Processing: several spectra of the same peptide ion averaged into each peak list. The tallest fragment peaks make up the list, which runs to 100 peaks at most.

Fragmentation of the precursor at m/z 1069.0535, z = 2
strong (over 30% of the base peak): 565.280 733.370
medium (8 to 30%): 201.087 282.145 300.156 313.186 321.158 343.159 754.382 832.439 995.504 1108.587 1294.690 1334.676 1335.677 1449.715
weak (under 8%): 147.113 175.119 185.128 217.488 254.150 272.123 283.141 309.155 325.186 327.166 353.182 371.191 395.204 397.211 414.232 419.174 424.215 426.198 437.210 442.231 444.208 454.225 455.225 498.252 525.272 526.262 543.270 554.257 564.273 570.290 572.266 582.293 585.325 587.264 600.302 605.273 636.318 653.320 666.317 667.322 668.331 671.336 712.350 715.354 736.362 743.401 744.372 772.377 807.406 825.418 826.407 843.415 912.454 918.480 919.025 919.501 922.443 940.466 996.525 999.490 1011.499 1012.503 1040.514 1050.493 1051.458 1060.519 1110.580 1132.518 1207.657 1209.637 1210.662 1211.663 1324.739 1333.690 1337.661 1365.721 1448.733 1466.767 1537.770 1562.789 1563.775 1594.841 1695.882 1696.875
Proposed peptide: EAVAATGATASVIYVPAPFC(+71.04)K (99%)
Formula: C97H153N23O29S; Intensity explained: 61%; Backbone bonds with an ion: 18 of 20; Species: Escherichia coli; Stretches of unproven order: E1-A2, P18-F19
Assignments: 147.113 (y1), 321.158 (y2), 565.280 (y4), 636.318 (y5), 733.370 (y6), 832.439 (y7), 995.504 (y8), 1108.587 (y9), 1207.657 (y10), 1294.690 (y11), 1365.721 (y12), 1466.767 (y13), 1594.841 (y15), 1695.882 (y16), 201.087 (b2), 300.156 (b3), 371.191 (b4), 442.231 (b5), 543.270 (b6), 600.302 (b7), 671.336 (b8), 772.377 (b9), 843.415 (b10), 282.145 (b3-H2O), 353.182 (b4-H2O), 424.215 (b5-H2O), 525.272 (b6-H2O), 582.293 (b7-H2O), 653.320 (b8-H2O), 754.382 (b9-H2O), 825.418 (b10-H2O), 912.454 (b11-H2O), 1011.499 (b12-H2O), 414.232 (a5), 313.186 (internal AVAA), 419.174 (internal PFC(+71.04)), 587.264 (internal PAPFC(+71.04)), 1696.875 (y16 13C)

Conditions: Material from Escherichia coli was analysed. Ion dissociation was performed by HCD.